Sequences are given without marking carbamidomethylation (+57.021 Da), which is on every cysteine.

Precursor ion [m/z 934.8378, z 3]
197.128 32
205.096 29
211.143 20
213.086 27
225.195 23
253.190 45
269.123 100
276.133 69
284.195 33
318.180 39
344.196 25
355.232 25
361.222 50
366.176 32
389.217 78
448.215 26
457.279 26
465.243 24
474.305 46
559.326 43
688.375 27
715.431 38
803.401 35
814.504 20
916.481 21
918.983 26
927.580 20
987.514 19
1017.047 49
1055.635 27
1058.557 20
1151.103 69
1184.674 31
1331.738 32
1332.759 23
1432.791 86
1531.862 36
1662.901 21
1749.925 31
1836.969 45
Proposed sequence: LAFGLPGNPVSSMVTFEQLVRPAMLK
Conf.: almost certain, 99%
Elemental formula: C128H208N32O34S2 | Monoisotopic mass: 2801.4972 Da | Intensity explained: 71% | Backbone bonds with an ion: 15 of 25 | Order not shown by the fragments: L1-G4, P6-N8, P9-V10, P22-K26
Peak identities: 197.128 = internal-PV; 205.096 = internal-FG; 211.143 = internal-LP; 269.123 = internal-PGN; 276.133 = internal-AFG; 318.180 = internal-FGL; 361.222 = a4; 366.176 = internal-PGNP; 389.217 = b4; 465.243 = internal-PGNPV; 559.326 = y5; 715.431 = y6; 814.504 = y7; 918.983 = y16^2; 927.580 = y8; 1017.047 = y18^2; 1055.635 = y9; 1151.103 = y21^2; 1184.674 = y10; 1331.738 = y11; 1432.791 = y12; 1531.862 = y13; 1662.901 = y14; 1749.925 = y15; 1836.969 = y16

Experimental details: The sample is from Nitrospira moscoviensis. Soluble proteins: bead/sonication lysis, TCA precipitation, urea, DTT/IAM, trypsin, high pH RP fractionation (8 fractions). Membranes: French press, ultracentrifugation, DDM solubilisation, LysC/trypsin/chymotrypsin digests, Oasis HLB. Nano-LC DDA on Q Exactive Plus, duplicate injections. The sample: run type: fraction series; strain: M-1; genome: NZ_CP011801.1; material: cells; medium: NOB mineral salts medium with nitrite; setting: membrane bioreactor, steady state; extract: soluble protein fraction, high pH reversed-phase fractionated; fraction: high pH fraction 8. Digestion was done with trypsin.